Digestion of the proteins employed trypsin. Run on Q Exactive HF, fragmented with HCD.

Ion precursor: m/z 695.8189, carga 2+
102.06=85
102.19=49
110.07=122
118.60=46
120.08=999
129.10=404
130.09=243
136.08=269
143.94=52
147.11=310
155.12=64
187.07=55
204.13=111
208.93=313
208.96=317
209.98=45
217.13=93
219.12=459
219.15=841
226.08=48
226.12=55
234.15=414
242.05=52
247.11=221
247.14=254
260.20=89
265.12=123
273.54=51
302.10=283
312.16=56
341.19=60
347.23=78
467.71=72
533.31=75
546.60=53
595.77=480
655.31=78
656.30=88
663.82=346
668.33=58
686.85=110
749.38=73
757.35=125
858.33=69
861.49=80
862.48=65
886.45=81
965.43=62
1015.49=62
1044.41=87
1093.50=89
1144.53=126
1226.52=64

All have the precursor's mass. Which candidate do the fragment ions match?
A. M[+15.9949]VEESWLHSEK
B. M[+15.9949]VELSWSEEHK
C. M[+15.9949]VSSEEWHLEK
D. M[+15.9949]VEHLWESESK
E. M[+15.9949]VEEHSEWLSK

M[+15.9949]VEEHSEWLSK, candidate E. b and y ions matched in the spectrum: 5 for A, 4 for B, 3 for C, 5 for D and 11 for E.

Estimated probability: 99%
Ion assignments:
  102.06 immonium E
  110.07 immonium H
  129.10 y(1)-H2O
  130.09 y(1)-NH3
  147.11 y(1)
  219.12 a(2)
  234.15 y(2)
  247.11 b(2)
  312.16 b(3)-CH4SO
  347.23 y(3)
  533.31 y(4)
  663.82 parent-CH4SO++
  749.38 y(6)
  858.33 b(7)
  886.45 y(7)
  1015.49 y(8)
  1044.41 b(8)
  1093.50 b(9)-CH4SO
  1144.53 y(9)
  1226.52 b(10)-H2O